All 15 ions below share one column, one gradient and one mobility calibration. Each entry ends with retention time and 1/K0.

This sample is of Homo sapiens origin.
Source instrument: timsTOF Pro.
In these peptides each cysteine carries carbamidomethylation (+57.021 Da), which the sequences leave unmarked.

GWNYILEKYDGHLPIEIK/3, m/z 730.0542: 33.9 min, 1/K0 1.001
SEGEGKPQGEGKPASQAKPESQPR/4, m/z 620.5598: 5.9 min, 1/K0 0.922
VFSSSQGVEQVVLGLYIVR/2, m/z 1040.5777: 41.3 min, 1/K0 1.206
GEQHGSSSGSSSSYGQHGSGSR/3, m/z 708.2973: 5.4 min, 1/K0 0.900
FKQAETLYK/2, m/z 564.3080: 10.4 min, 1/K0 0.910
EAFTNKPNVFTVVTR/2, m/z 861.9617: 23.3 min, 1/K0 1.101
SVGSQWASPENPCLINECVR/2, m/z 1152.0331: 25.7 min, 1/K0 1.237
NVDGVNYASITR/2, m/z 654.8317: 17.4 min, 1/K0 0.952
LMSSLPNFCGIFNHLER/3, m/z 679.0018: 37.6 min, 1/K0 0.877
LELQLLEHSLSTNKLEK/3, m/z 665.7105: 28.3 min, 1/K0 0.967
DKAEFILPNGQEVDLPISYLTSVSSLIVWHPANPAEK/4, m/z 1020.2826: 46.8 min, 1/K0 1.111
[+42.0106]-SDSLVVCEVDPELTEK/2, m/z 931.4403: 31.4 min, 1/K0 1.175
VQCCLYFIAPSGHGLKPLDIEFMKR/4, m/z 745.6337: 33.2 min, 1/K0 1.004
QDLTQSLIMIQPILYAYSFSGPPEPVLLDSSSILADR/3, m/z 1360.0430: 47.2 min, 1/K0 1.250
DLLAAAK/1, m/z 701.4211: 20.8 min, 1/K0 1.060